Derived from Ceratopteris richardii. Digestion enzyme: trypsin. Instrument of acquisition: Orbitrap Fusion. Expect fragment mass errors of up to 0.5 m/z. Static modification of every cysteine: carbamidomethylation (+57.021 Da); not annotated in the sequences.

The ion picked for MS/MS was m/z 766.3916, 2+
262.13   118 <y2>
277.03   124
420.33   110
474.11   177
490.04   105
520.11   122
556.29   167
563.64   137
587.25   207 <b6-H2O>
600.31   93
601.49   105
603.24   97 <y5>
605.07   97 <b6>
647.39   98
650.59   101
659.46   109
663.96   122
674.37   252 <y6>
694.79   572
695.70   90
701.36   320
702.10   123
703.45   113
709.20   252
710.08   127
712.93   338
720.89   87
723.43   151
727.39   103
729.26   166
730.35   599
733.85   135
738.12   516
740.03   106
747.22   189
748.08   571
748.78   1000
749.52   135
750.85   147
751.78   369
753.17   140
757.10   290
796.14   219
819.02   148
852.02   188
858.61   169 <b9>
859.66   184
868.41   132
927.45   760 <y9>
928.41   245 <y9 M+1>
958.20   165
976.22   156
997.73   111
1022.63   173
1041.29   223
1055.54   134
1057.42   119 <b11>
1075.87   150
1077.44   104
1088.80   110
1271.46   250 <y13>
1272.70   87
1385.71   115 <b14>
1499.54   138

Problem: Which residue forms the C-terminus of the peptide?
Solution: Lysine, symbol K.

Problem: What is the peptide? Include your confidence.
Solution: FISAGEPGVAQNVDK (prob. 0.99)

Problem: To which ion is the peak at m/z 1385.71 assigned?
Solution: m/z 1385.71 is identified as b14, representing the first 14 residues (FISAGEPGVAQNVD), charge 1+.

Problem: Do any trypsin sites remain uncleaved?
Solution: Missed sites: 0.